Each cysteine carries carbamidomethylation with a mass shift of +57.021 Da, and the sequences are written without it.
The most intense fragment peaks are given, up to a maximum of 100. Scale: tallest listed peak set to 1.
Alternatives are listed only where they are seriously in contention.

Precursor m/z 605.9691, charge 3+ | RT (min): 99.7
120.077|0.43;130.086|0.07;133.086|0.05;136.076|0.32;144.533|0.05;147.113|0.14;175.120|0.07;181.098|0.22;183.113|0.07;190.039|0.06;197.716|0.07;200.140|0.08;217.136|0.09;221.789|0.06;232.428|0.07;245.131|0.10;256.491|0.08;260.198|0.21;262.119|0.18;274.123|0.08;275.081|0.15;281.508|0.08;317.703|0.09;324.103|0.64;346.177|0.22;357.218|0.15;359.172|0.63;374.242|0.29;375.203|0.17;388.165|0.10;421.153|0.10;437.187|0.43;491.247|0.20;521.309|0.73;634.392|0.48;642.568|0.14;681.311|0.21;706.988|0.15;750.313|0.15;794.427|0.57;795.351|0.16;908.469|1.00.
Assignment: YCLPFNINCLFNIK - 0.99
Modified residues: only the fixed ones
Precursor mass error: +0.4 ppm
Backbone bonds with an ion: 11 of 13
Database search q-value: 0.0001
Species: Plasmodium falciparum
Explained peaks: 908.469 [y7], 521.309 [y4], 324.103 [b2], 359.172 [internal PFN], 794.427 [y6], 634.392 [y5], 437.187 [b3], 136.076 [immonium Y], 374.242 [y3], 681.311 [b5], 260.198 [y2], 262.119 [internal FN], 375.203 [internal FNI], 795.351 [b6], 275.081 [internal NC], 357.218 [y3-NH3], 147.113 [y1], 245.131 [internal PF], 388.165 [internal INC], 317.703 [y5 2+], 217.136 [internal PF-CO], 274.123 [internal CL], 130.086 [y1-NH3]

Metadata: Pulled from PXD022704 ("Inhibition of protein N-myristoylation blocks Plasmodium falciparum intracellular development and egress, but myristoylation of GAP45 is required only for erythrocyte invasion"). The biological source of the sample is Plasmodium falciparum 3D7. Sample conditions: strain: 3D7; material: schizont-stage parasites (saponin-lysed infected erythrocytes); treatment: vehicle (DMSO); time: 11 hours labelling, 34 to 45 hours post-invasion; medium: RPMI 1640 with Albumax II; extract: YnMyr-labelled proteins, neutravidin enriched. Proteolytic enzyme: trypsin. The measurements were made on Q Exactive.